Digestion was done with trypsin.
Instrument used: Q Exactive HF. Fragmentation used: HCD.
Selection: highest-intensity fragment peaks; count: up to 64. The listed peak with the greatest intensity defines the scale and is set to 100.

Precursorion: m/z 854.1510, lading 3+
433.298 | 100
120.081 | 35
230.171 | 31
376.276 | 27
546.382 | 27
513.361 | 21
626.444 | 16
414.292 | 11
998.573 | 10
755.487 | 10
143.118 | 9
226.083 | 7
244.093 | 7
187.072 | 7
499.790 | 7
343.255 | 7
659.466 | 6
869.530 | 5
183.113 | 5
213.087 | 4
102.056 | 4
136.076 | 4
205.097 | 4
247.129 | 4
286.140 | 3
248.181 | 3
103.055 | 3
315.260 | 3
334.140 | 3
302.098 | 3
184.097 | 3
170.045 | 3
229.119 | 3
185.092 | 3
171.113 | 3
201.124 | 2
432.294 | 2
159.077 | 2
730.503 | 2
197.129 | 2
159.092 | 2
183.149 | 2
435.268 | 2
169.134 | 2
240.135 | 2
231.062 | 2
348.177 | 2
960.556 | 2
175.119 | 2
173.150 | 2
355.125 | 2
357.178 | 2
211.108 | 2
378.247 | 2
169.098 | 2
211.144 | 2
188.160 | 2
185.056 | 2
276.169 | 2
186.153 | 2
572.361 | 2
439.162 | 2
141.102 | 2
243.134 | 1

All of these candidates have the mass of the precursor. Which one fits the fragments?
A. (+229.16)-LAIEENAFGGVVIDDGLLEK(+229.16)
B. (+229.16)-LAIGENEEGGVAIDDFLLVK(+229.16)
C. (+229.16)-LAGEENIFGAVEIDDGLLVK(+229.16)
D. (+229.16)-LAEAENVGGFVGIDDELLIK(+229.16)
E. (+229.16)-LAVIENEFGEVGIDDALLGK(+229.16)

Candidate E: (+229.16)-LAVIENEFGEVGIDDALLGK(+229.16). b and y ions that find a matching peak: 3 for A, 3 for B, 3 for C, 3 for D and 13 for E.

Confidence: 99%
Peaks accounted for:
102.056,immonium E
120.081,immonium F
143.118,int(AV-CO)
159.077,int(GE-CO)
171.113,int(AV)
187.072,int(GE)
201.124,int(EV-CO)
205.097,int(FG)
211.108,int(EV-H2O)
226.083,int(EN-H2O)
229.119,int(EV)
230.171,cleaved tag
231.062,int(DD)
243.134,int(IE)
244.093,int(EN)
286.140,int(GEV)
302.098,int(DDA)
315.260,a1
334.140,int(EFG)
343.255,b1
357.178,int(IEN)
376.276,y1
414.292,b2
433.298,y2
513.361,b3
546.382,y3
626.444,b4
659.466,y4
730.503,y5
755.487,b5
869.530,b6
960.556,y7
998.573,b7